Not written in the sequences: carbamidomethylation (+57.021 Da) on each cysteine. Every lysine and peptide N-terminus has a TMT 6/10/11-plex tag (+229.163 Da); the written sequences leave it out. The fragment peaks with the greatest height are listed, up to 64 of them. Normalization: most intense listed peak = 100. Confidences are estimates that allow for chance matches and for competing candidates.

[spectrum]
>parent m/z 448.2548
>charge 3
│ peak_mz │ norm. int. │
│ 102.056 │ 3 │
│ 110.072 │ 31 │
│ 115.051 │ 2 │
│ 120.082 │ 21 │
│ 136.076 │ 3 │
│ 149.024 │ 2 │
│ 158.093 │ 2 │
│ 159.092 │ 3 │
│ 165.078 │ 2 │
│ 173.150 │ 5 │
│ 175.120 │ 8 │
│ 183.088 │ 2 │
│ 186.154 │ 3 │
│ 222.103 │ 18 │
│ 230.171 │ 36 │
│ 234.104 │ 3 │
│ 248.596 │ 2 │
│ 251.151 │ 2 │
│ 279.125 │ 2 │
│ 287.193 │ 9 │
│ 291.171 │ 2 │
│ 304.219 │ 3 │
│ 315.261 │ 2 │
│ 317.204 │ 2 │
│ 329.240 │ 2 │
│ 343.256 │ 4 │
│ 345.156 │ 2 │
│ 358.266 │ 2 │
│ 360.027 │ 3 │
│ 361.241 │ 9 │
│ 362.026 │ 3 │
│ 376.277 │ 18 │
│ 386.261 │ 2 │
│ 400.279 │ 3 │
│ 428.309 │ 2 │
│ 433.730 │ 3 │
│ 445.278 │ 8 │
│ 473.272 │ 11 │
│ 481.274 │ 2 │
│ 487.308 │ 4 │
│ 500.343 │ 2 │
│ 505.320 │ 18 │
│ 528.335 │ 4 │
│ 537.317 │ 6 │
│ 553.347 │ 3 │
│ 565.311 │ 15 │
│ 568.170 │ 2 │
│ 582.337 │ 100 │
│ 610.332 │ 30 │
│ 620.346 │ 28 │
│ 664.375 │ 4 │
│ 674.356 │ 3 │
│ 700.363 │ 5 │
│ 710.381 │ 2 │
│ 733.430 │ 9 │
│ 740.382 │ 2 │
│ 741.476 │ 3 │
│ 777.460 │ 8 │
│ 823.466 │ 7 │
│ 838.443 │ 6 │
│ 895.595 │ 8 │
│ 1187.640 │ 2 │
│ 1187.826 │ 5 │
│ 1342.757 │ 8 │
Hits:
* GWHLDEK - secure
Modifications: only the fixed ones; Elemental formula: C56[13C]8H97N13[15N]2O16; Precursor error: -1.6 ppm; Matched intensity: 62%; Source protein: Malate synthase (aceB, Q0K9K7); Position in protein: 166-172; Protein's organism: Cupriavidus necator
Peak identities: 102.056 E immonium; 110.072 H immonium; 159.092 W immonium; 230.171 intact tag; 251.151 int(HL); 287.193 b1; 358.266 y1-H2O; 376.277 y1; 445.278 a2; 473.272 b2; 487.308 y2-H2O; 505.320 y2; 582.337 a3; 610.332 b3; 620.346 y3; 733.430 y4; 838.443 b5; 1342.757 prec

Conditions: Source species: Cupriavidus necator H16. Sample details: strain: H16; material: cells. The protease here was trypsin. Data acquired on Q Exactive. Note that fragments of known charge are reported as if singly charged.